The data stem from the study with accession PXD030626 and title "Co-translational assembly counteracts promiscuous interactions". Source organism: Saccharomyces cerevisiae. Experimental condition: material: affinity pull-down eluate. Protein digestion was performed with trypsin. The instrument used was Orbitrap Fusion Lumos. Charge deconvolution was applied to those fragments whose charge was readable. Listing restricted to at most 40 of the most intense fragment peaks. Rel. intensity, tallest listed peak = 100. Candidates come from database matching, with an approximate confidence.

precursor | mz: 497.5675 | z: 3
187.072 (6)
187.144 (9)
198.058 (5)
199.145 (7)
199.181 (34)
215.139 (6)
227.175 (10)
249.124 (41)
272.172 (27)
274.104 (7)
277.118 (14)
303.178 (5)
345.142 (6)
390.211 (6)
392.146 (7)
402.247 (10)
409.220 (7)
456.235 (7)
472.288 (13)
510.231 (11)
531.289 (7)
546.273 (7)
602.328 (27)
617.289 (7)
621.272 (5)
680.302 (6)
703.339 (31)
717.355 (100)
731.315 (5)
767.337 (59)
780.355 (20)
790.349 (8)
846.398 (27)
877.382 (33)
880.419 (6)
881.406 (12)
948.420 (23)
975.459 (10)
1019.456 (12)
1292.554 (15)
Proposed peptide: VVSGEAASDEHFSR
ID confidence: very strong
Modified residues: none
Elemental formula: C62H95N19O24
Precursor error: +0.6 ppm
Bonds covered: 7 of 13
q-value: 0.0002
Species: Saccharomyces cerevisiae
Order not fixed by the main ion series: S3-E5, D9-E10, F12-R14
Annotated peaks:
199.145 → b2
409.220 → y3
510.231 → y9++
546.273 → y4
790.349 → y6
877.382 → y7
948.420 → y8
1019.456 → y9
1292.554 → y12